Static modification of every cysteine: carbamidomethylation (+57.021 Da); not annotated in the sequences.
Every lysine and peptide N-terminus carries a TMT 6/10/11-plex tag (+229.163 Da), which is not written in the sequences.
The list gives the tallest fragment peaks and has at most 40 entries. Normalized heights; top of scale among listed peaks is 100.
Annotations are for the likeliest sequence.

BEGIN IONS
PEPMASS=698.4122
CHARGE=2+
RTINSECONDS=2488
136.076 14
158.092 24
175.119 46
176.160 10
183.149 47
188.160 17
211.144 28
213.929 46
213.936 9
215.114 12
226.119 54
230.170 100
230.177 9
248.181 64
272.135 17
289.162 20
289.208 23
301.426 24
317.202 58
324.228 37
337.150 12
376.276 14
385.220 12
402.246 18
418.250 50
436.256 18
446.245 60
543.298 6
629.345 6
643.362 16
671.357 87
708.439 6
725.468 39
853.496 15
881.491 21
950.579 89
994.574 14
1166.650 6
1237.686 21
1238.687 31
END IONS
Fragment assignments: 158.09 y_1-NH3 | 175.12 y_1 | 183.15 internal PI-CO | 211.14 internal PI | 215.11 y_2-NH3 | 226.12 internal PQ | 230.17 tag ion | 272.14 y_3-NH3 | 289.16 y_3 | 289.21 a_1 | 317.20 b_1 | 324.23 internal PII | 385.22 y_4-NH3 | 402.25 y_4 | 418.25 a_2 | 436.26 internal PQPI | 446.25 b_2 | 543.30 b_3 | 643.36 a_4 | 671.36 b_4 | 708.44 y_7-NH3 | 725.47 y_7 | 853.50 a_6 | 881.49 b_6 | 950.58 y_9 | 994.57 b_7
Ranked matches:
* SEPQPIIIGGR: 99%
Monoisotopic mass: 1394.8085 Da
Precursor error: +1.0 ppm
Share of listed intensity explained: 76%
Bonds covered: 8 of 10
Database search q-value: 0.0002
Protein match: Roundabout homolog 2 (Robo2, Q7TPD3)
Species: Mus musculus
Precursor neutral mass: 1394.810 Da

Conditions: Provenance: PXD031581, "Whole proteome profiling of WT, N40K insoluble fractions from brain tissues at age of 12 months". Source species: Mus musculus. Experimental condition: run type: fraction series; material: hippocampus; time: 12 months of age; extract: RIPA-insoluble fraction (8 M urea, 2% SDS); tmt mix: wild type and N40K transgenic; fraction: 36. The digesting enzyme was trypsin. Recorded with HCD fragmentation (instrument: Q Exactive HF).